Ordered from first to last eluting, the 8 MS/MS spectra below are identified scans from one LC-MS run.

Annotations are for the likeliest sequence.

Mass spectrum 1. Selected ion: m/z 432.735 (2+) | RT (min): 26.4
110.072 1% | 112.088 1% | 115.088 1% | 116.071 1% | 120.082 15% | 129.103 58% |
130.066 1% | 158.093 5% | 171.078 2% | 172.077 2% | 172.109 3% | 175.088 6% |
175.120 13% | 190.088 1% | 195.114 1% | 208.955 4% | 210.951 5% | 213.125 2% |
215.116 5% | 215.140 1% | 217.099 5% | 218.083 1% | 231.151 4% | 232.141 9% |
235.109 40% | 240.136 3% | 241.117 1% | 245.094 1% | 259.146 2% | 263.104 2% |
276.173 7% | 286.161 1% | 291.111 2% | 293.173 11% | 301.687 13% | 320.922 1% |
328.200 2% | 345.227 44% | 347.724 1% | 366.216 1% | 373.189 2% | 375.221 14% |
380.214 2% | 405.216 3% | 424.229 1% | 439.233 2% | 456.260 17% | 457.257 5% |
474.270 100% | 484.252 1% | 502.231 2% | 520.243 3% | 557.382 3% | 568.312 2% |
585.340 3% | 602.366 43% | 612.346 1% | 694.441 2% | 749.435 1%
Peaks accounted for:
  175.120 y1
  232.141 y2
  345.227 y3
  474.270 y4
  602.366 y5
  301.687 y5^2
  749.435 y6
  375.221 y6^2
  263.104 b2
  520.243 b4
  158.093 y1-NH3
  215.116 y2-NH3
  328.200 y3-NH3
  456.260 y4-H2O
  585.340 y5-NH3
  293.173 y5-NH3^2
  366.216 y6-H2O^2
  245.094 b2-H2O
  373.189 b3-H2O
  502.231 b4-H2O
  235.109 a2
  276.173 internal FK
  405.216 internal FKE
  112.088 imm(R-NH3)
  120.082 imm(F)
Best candidate: DFKELGR
Estimated probability: 99%

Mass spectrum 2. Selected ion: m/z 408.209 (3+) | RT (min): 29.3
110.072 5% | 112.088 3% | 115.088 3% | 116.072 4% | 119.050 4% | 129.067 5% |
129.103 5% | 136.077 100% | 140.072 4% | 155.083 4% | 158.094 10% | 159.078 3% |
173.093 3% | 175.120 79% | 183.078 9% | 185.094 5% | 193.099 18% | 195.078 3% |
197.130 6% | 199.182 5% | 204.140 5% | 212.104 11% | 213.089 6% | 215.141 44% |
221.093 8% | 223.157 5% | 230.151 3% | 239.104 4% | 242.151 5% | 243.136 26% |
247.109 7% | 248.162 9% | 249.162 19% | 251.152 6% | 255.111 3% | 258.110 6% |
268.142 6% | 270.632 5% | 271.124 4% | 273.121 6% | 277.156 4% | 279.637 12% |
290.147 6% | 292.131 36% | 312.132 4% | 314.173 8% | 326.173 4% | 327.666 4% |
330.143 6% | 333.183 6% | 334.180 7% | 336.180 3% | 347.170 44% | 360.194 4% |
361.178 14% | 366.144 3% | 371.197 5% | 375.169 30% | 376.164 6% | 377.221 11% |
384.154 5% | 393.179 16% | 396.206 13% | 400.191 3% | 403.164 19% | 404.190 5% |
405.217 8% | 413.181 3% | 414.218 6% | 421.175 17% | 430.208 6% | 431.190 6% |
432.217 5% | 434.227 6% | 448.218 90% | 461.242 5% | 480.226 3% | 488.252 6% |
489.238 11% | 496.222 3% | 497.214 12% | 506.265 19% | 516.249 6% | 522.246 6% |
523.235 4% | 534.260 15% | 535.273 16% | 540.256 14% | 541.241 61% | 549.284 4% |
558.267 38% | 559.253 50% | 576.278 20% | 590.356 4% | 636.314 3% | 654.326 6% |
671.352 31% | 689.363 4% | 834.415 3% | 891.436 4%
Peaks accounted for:
  175.120 y1
  290.147 y2
  347.170 y3
  448.218 y4
  576.278 y5
  689.363 y6
  243.136 b2
  314.173 b3
  371.197 b4
  534.260 b5
  158.094 y1-NH3
  273.121 y2-NH3
  330.143 y3-NH3
  430.208 y4-H2O
  431.190 y4-NH3
  558.267 y5-H2O
  559.253 y5-NH3
  279.637 y5-H2O^2
  671.352 y6-H2O
  336.180 y6-H2O^2
  834.415 y7-H2O
  891.436 y8-H2O
  516.249 b5-H2O
  215.141 a2
  506.265 a5
  129.067 internal AG
  159.078 internal TG
  193.099 internal GY-CO
  221.093 internal GY
  242.151 internal IQ
  249.162 internal YI-CO
  258.110 internal EAG
  277.156 internal YI
  292.131 internal AGY
  334.180 internal GYI
  405.217 internal YIQ
  421.175 internal EAGY
  112.088 imm(R-NH3)
  136.077 imm(Y)
Best candidate: IEAGYIQTGDR
Estimated probability: 99%

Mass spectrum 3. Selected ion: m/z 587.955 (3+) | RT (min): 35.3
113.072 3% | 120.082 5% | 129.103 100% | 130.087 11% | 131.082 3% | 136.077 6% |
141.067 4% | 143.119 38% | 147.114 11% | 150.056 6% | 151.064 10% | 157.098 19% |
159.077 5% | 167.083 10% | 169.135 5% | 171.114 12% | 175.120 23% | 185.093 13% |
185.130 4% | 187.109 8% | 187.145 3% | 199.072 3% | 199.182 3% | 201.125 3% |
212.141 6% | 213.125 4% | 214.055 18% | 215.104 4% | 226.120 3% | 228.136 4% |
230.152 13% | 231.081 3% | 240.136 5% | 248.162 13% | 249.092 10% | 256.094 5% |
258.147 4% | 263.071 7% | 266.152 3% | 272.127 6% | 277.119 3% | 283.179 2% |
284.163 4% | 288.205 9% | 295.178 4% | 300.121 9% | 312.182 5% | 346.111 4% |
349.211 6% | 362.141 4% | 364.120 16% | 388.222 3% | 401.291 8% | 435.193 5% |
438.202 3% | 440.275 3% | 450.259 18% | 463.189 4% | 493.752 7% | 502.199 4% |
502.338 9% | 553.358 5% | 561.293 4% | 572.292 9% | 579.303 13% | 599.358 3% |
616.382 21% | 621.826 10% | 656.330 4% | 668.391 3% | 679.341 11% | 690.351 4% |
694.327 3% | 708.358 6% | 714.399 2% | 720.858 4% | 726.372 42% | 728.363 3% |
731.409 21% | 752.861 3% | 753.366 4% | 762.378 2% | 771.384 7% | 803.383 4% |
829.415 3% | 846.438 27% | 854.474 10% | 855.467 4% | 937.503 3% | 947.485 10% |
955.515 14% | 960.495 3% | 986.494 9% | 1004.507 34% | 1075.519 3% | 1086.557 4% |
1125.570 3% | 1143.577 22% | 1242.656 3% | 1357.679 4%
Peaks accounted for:
  147.114 y1
  248.162 y2
  349.211 y3
  450.259 y4
  579.303 y5
  726.372 y6
  854.474 y7
  955.515 y8
  1086.557 y9
  1143.577 y10
  572.292 y10^2
  1242.656 y11
  621.826 y11^2
  1357.679 y12
  679.341 y12^2
  752.861 y13^2
  803.383 y14^2
  157.098 b2
  258.147 b3
  130.087 y1-NH3
  561.293 y5-H2O
  708.358 y6-H2O
  937.503 y8-H2O
  1125.570 y10-H2O
  720.858 y13-CH4SO^2
  771.384 y14-CH4SO^2
  240.136 b3-H2O
  502.199 b5-H2O
  129.103 a2
  230.152 a3
  187.109 internal DV-CO
  201.125 internal VT
  215.104 internal DV
  231.081 internal TM[+15.9949]-H2O
  249.092 internal TM[+15.9949]
  263.071 internal M[+15.9949]D
  272.127 internal DVG
  277.119 internal FE
  346.111 internal TM[+15.9949]D-H2O
  362.141 internal M[+15.9949]DV
  364.120 internal TM[+15.9949]D
  463.189 internal VTM[+15.9949]D
  120.082 imm(F)
  753.366 y13^2 isotope
Best candidate: GVTM[+15.9949]DVGMTKFETTTK
Estimated probability: 99%

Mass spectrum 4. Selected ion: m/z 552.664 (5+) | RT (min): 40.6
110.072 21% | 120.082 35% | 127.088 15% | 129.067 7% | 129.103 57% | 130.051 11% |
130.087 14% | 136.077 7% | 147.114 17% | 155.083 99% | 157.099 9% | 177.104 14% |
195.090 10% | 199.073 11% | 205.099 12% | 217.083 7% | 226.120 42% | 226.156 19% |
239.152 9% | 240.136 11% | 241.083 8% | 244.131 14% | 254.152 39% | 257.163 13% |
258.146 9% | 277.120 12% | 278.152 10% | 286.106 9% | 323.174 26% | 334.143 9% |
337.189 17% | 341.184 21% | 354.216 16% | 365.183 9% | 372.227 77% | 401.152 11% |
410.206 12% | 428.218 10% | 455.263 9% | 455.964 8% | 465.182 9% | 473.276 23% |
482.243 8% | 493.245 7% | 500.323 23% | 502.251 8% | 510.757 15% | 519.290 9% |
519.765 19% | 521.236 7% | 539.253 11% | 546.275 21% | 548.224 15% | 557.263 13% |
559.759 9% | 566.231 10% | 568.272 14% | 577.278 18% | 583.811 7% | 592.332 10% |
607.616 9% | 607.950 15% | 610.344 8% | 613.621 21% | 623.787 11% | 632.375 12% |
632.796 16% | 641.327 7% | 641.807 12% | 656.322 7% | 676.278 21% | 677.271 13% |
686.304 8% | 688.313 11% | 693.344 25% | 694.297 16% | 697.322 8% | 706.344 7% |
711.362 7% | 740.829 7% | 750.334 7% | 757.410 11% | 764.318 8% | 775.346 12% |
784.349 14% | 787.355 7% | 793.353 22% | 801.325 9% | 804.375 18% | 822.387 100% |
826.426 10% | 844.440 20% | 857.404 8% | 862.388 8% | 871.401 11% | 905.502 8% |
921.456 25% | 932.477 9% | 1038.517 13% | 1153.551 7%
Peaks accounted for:
  147.114 y1
  372.227 y3
  473.276 y4
  757.410 y6
  844.440 y7
  1038.517 y9
  519.765 y9^2
  1153.551 y10
  577.278 y10^2
  793.353 y14^2
  871.401 y16^2
  613.621 y17^3
  257.163 b2
  546.275 b5
  693.344 b6
  822.387 b7
  921.456 b8
  129.103 y1-H2O
  130.087 y1-NH3
  258.146 y2-NH3
  354.216 y3-H2O
  455.263 y4-H2O
  826.426 y7-H2O
  482.243 y8-H2O^2
  510.757 y9-H2O^2
  568.272 y10-H2O^2
  632.796 y11-H2O^2
  697.322 y12-H2O^2
  740.829 y13-H2O^2
  784.349 y14-H2O^2
  862.388 y16-H2O^2
  239.152 b2-H2O
  240.136 b2-NH3
  341.184 b3-NH3
  804.375 b7-H2O
  127.088 internal PG-CO
  155.083 internal PG
  157.099 internal GV
  177.104 internal GF-CO
  195.090 internal GH
  199.073 internal SE-H2O
  205.099 internal GF
  217.083 internal SE
  226.120 internal PQ
  244.131 internal GVS
  254.152 internal VPG
  277.120 internal FE
  334.143 internal GFE
  428.218 internal PGVSS
  465.182 internal MGFE
  557.263 internal PGVSSE
  110.072 imm(H)
  120.082 imm(F)
Best candidate: KQTMGFEVPGVSSEEN[+0.9840]GHSFHTPQK
Estimated probability: 99%

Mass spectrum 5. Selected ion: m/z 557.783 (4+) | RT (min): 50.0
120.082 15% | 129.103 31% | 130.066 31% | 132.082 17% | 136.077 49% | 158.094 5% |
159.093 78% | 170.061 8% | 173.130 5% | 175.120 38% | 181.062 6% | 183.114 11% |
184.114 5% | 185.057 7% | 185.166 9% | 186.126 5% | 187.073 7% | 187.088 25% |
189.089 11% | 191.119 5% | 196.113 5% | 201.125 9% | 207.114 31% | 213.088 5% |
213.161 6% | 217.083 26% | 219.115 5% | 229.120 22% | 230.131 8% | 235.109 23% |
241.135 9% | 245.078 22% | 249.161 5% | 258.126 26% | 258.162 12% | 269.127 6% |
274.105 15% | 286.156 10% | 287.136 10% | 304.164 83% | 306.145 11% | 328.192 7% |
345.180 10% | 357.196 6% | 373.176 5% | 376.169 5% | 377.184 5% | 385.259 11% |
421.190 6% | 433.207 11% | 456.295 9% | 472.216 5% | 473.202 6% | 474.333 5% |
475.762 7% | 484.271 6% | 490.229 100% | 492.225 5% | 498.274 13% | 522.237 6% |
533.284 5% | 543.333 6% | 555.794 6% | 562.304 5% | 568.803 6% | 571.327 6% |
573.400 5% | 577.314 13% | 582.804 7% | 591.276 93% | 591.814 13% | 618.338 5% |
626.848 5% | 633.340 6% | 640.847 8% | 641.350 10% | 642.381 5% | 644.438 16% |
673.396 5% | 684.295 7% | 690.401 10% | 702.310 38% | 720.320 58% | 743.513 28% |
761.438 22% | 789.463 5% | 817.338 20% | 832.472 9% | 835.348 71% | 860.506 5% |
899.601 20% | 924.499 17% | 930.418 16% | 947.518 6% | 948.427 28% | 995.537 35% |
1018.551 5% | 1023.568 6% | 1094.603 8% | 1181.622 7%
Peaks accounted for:
  175.120 y1
  304.164 y2
  433.207 y3
  490.229 y4
  591.276 y5
  720.320 y6
  835.348 y7
  948.427 y8
  385.259 b4
  456.295 b5
  543.333 b6
  690.401 b7
  761.438 b8
  924.499 b9
  995.537 b10
  498.274 b10^2
  1181.622 b11
  640.847 b12^2
  158.094 y1-NH3
  286.156 y2-H2O
  287.136 y2-NH3
  472.216 y4-H2O
  473.202 y4-NH3
  702.310 y6-H2O
  817.338 y7-H2O
  930.418 y8-H2O
  183.114 b2-NH3
  582.804 b11-NH3^2
  185.166 internal VL-CO
  186.126 internal GK
  187.073 internal GE
  191.119 internal FA-CO
  201.125 internal LD-CO
  207.114 internal SF-CO
  213.161 internal VL
  217.083 internal DE-CO
  219.115 internal FA
  229.120 internal LD
  230.131 internal AW-CO
  235.109 internal SF
  245.078 internal DE
  258.126 internal AW
  306.145 internal ASF
  357.196 internal AWV
  377.184 internal ASFA
  421.190 internal YAW
  492.225 internal AYAW
  120.082 imm(F)
  136.077 imm(Y)
  159.093 imm(W)
  641.350 b12^2 isotope
Best candidate: KAGKASFAYAWVLDETGEER
Estimated probability: 99%

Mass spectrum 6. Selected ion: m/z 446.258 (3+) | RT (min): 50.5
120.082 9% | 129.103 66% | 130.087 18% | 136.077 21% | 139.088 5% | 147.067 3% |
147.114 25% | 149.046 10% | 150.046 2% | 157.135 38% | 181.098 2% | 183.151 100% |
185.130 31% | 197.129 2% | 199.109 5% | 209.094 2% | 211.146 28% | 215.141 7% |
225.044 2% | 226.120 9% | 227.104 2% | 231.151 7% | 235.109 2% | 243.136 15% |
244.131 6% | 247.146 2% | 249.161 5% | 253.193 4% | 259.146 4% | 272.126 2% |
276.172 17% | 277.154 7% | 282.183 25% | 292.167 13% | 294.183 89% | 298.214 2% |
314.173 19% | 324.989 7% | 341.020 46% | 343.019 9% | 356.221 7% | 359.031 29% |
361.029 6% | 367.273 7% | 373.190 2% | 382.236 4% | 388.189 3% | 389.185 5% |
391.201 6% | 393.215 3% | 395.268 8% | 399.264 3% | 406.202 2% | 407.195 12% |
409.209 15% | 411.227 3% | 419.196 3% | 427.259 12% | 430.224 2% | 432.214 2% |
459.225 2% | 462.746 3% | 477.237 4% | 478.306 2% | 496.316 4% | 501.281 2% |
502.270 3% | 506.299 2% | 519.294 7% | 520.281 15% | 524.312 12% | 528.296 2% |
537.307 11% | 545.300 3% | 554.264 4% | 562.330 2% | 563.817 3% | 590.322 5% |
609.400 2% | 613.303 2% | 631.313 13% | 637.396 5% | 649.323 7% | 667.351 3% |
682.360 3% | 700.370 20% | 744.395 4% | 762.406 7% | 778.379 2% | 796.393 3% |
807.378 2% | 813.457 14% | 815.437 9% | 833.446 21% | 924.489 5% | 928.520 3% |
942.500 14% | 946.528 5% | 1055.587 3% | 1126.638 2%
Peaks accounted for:
  147.114 y1
  294.183 y2
  409.209 y3
  537.307 y4
  700.370 y5
  813.457 y6
  942.500 y7
  1055.587 y8
  528.296 y8^2
  563.817 y9^2
  211.146 b2
  282.183 b3
  395.268 b4
  524.312 b5
  637.396 b6
  129.103 y1-H2O
  130.087 y1-NH3
  276.172 y2-H2O
  277.154 y2-NH3
  391.201 y3-H2O
  519.294 y4-H2O
  520.281 y4-NH3
  682.360 y5-H2O
  924.489 y7-H2O
  462.746 y7-H2O^2
  506.299 b5-H2O
  183.151 a2
  367.273 a4
  496.316 a5
  609.400 a6
  157.135 internal IA-CO
  185.130 internal IA
  215.141 internal LE-CO
  243.136 internal LE
  244.131 internal KD
  292.167 internal YK
  298.214 internal IAL
  314.173 internal ALE
  356.221 internal LEL
  388.189 internal ELY-H2O
  406.202 internal ELY
  407.195 internal YKD
  427.259 internal IALE
  554.264 internal YKDF
  120.082 imm(F)
  136.077 imm(Y)
Best candidate: PIALELYKDFK
Estimated probability: 99%

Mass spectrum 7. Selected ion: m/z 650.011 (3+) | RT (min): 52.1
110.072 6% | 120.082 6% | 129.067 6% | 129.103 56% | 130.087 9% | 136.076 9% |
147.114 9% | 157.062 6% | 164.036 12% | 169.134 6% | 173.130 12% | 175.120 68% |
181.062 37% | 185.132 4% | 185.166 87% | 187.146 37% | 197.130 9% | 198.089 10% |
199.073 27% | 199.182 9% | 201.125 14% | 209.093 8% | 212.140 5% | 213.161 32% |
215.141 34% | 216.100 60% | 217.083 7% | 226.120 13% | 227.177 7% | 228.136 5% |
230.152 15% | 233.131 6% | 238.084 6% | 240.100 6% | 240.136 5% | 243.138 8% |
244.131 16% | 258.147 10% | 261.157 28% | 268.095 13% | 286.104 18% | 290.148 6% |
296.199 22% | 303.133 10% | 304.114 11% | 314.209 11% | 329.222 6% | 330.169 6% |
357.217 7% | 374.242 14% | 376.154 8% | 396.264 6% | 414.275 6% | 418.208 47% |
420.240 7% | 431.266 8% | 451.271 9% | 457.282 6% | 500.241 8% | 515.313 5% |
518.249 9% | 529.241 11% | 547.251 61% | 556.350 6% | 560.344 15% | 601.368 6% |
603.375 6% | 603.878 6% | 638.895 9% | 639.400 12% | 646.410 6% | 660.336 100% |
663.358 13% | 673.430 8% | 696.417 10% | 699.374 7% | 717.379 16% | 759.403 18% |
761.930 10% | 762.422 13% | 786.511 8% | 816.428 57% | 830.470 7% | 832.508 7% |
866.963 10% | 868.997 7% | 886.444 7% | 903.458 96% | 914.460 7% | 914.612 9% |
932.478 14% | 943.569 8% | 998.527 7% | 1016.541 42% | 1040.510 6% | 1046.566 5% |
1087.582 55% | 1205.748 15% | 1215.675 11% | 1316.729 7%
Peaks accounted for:
  175.120 y1
  290.148 y2
  418.208 y3
  547.251 y4
  660.336 y5
  759.403 y6
  816.428 y7
  903.458 y8
  1016.541 y9
  1087.582 y10
  1215.675 y11
  244.131 b2
  529.241 y4-H2O
  998.527 y9-H2O
  226.120 b2-H2O
  240.136 internal LSG-H2O
  258.147 internal LSG
  357.217 internal LSGV
  120.082 imm(F)
Best candidate: N[+0.9840]KFDVQKALSGVLEQDR
Estimated probability: 90%
Other possibilities: NKFDVQ[+0.9840]KALSGVLEQDR (5%)

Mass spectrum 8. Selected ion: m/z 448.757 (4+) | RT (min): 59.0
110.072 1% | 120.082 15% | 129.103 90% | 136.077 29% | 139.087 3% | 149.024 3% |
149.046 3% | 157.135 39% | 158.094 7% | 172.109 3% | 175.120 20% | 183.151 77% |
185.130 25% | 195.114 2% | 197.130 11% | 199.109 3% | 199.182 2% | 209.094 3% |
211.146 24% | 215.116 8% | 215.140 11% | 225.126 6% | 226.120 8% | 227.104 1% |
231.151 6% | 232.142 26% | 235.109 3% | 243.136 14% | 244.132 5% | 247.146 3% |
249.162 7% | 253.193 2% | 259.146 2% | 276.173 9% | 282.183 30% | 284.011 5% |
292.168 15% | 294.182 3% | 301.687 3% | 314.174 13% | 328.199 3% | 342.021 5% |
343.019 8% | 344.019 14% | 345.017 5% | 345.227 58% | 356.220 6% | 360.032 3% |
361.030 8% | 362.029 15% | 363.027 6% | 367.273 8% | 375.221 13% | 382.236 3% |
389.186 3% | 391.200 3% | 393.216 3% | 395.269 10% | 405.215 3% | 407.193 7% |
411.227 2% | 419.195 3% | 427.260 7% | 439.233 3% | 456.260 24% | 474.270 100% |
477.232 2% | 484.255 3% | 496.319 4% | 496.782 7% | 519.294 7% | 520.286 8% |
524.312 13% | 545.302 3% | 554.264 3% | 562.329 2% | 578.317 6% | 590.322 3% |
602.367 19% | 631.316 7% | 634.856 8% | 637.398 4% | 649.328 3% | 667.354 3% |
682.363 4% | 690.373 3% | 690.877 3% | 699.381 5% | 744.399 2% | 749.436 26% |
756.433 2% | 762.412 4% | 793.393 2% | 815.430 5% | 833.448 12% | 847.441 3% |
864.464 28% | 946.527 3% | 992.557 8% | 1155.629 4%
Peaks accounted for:
  175.120 y1
  232.142 y2
  345.227 y3
  474.270 y4
  602.367 y5
  301.687 y5^2
  749.436 y6
  375.221 y6^2
  864.464 y7
  992.557 y8
  496.782 y8^2
  1155.629 y9
  578.317 y9^2
  634.856 y10^2
  699.381 y11^2
  211.146 b2
  282.183 b3
  395.269 b4
  524.312 b5
  637.398 b6
  158.094 y1-NH3
  215.116 y2-NH3
  328.199 y3-NH3
  456.260 y4-H2O
  847.441 y7-NH3
  690.373 y11-H2O^2
  183.151 a2
  367.273 a4
  496.319 a5
  157.135 internal IA-CO
  185.130 internal IA
  215.140 internal LE-CO
  225.126 internal LE-H2O
  243.136 internal LE
  244.132 internal KD
  276.173 internal FK
  292.168 internal YK
  314.174 internal ALE
  356.220 internal LEL
  391.200 internal KDF
  405.215 internal FKE
  407.193 internal YKD
  427.260 internal IALE
  519.294 internal KDFK
  554.264 internal YKDF
  120.082 imm(F)
  136.077 imm(Y)
  690.877 y11-H2O^2 isotope
Best candidate: PIALELYKDFKELGR
Estimated probability: 99%

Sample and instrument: Species of origin: Homo sapiens. Digested with trypsin. The method of fragmentation was HCD.